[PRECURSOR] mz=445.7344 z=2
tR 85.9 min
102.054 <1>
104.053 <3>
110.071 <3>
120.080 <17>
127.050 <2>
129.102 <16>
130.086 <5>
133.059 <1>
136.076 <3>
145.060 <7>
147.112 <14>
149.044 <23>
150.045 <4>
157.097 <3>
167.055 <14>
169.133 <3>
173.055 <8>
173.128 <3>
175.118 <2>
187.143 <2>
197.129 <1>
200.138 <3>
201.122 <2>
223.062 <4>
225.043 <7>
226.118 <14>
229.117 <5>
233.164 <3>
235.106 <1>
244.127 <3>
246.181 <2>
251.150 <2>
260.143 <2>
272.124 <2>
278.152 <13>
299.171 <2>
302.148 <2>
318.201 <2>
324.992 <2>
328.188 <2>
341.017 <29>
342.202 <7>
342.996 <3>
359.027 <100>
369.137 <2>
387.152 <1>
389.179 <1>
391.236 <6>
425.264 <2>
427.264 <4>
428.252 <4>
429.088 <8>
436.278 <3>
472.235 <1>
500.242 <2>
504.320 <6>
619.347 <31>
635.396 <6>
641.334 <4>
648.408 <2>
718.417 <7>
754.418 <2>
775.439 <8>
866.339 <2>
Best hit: DGVDKFPI, probable, 95%
Modifications: none
Chemical formula: C41H63N9O13
Precursor mass error: -0.3 ppm
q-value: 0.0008
Protein: Olfactory receptor (H671_6g16038, A0A061HYR3)
Assignments: F immonium (120.080) | a2 (145.060) | b2 (173.055) | a3 (244.127) | b3 (272.124) | b4-H2O (369.137) | b4 (387.152) | y4 (504.320) | y5 (619.347) | y6 (718.417) | y7 (775.439)

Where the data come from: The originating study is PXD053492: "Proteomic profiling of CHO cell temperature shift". Source organism: Cricetulus griseus. Recorded for this sample: strain: CHO-K1 (monoclonal antibody producing); material: cells; medium: SFM-II; treatment: temperature shift to 31 °C. For digestion, trypsin was used. Fragmentation by HCD; spectra measured on Orbitrap Eclipse.